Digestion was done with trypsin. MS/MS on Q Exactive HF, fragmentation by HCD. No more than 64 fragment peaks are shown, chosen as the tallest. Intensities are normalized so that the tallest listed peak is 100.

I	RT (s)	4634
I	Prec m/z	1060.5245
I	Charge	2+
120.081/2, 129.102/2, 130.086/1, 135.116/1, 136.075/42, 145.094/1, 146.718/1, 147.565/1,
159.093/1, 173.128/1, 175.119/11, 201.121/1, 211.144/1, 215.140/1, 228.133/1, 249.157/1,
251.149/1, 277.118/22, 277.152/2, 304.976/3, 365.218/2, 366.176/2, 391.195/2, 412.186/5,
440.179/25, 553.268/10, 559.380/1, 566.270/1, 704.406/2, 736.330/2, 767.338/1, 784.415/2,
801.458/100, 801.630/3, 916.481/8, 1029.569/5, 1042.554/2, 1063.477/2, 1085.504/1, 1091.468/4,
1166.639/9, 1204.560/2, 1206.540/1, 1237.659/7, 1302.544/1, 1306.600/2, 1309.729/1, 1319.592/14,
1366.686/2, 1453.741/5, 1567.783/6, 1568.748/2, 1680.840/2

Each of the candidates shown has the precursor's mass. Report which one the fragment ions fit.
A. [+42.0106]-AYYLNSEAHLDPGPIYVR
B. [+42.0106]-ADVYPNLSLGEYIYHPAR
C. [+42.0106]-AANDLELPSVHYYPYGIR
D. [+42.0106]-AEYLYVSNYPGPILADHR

Option A. Matched b and y ions stand at 16 for A, 2 for B, 1 for C and 1 for D.

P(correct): 99%
Annotation:
imm(Y)	136.075
y1	175.119
internal-PI	211.144
internal-LN	228.133
internal-YL-CO	249.157
internal-HL	251.149
b2	277.118
internal-YL	277.152
internal-PGPI	365.218
internal-HLD	366.176
internal-YLN	391.195
a3	412.186
b3	440.179
b4	553.268
y6	704.406
b6-H2O	736.330
y7	801.458
y8	916.481
y9	1029.569
a9	1063.477
b9	1091.468
y10	1166.639
b10	1204.560
y11	1237.659
b11-NH3	1302.544
b11	1319.592
y13	1453.741
y14	1567.783
y15	1680.840